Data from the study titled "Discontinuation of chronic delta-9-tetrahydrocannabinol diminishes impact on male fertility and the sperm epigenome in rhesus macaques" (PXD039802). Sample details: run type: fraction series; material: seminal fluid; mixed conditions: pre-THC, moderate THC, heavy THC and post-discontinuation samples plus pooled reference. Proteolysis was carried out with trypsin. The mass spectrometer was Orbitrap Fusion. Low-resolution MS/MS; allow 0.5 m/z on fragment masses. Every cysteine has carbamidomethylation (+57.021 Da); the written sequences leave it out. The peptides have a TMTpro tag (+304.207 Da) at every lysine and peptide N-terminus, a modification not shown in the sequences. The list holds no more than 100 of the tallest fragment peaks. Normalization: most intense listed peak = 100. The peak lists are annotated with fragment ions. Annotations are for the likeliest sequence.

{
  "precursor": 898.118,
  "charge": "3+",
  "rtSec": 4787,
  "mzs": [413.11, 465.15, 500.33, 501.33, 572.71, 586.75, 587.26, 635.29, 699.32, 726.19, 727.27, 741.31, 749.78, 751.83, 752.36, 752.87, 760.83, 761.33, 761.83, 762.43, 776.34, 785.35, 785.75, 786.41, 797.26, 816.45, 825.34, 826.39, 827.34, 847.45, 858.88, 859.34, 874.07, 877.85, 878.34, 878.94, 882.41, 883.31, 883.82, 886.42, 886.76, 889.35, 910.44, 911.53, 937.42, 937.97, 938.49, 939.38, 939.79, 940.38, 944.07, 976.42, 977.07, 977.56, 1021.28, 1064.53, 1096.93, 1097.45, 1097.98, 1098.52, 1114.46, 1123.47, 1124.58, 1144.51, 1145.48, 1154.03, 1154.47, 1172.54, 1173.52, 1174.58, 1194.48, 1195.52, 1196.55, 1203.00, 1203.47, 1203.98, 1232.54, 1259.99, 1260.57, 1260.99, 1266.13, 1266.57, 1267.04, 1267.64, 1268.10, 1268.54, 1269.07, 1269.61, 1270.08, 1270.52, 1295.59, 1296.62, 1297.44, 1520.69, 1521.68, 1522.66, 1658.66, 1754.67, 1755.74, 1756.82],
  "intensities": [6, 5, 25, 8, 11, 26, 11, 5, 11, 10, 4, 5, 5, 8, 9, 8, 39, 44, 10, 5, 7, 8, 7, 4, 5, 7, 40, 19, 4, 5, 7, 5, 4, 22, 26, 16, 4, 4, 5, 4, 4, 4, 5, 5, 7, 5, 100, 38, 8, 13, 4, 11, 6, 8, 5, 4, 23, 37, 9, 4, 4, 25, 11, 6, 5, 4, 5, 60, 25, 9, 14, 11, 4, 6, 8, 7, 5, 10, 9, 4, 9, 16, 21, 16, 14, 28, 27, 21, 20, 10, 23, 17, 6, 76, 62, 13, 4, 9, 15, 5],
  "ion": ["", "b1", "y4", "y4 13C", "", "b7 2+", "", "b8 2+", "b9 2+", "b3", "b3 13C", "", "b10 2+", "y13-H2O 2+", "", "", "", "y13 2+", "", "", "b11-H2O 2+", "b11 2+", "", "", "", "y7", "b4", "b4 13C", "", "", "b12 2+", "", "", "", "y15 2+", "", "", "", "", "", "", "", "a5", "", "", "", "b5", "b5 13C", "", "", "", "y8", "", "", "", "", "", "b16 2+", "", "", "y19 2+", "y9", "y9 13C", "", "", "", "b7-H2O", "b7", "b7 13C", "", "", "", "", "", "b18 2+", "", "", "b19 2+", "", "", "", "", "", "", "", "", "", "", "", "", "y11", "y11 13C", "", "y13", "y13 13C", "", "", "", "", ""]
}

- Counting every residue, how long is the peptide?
  20 residues long.

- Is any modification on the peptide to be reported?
  No reportable modification.

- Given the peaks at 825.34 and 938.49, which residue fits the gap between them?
  A difference of 113.15 is observed; it matches leucine or isoleucine (L/I), residue mass 113.08.

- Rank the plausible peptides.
  - CTCVLPHPQTAFCNSDLVIR (confidence 99%)

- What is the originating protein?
  Metalloproteinase inhibitor 1 (TIMP1, Q95KL9), residues 24 to 43.